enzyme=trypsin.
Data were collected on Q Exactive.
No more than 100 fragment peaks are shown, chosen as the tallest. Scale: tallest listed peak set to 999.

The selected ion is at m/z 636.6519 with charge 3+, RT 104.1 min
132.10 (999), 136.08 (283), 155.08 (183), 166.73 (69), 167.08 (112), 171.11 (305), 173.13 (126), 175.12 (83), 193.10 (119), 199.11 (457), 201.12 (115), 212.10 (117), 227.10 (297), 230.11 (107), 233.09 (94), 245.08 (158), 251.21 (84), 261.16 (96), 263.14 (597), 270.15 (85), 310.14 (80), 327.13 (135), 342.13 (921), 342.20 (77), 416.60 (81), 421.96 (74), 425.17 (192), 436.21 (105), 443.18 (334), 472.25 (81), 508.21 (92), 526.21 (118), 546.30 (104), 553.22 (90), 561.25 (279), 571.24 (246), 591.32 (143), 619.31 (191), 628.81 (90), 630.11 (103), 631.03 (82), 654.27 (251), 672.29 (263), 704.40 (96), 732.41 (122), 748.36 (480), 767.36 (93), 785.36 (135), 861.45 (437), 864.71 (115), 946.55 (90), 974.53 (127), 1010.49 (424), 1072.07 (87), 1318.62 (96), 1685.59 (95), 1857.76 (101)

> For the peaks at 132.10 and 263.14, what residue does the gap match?
Taking the difference yields 131.04, in agreement with methionine (M), residue mass 131.04.

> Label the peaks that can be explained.
132.10 is y1, 171.11 is a2, 199.11 is b2, 263.14 is y2, 310.14 is b3-H2O, 342.13 is int(PED), 425.17 is b4-H2O, 443.18 is b4, 472.25 is int(ISDR), 526.21 is b5-H2O, 546.30 is int(RFLE), 571.24 is int(PEDTQ), 628.81 is b11²⁺, 654.27 is b6-H2O, 672.29 is b6, 767.36 is b7-H2O, 785.36 is b7, 1010.49 is y8

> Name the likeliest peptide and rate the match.
TPEDTQIISDRFLEML (prob. 0.98)

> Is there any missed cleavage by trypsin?
1, on the C-terminal side of R11.

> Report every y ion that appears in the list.
y1, y2 and y8.

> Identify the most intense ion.
The peak at m/z 132.10 belongs to y1, i.e. the last residue (L), charge 1+.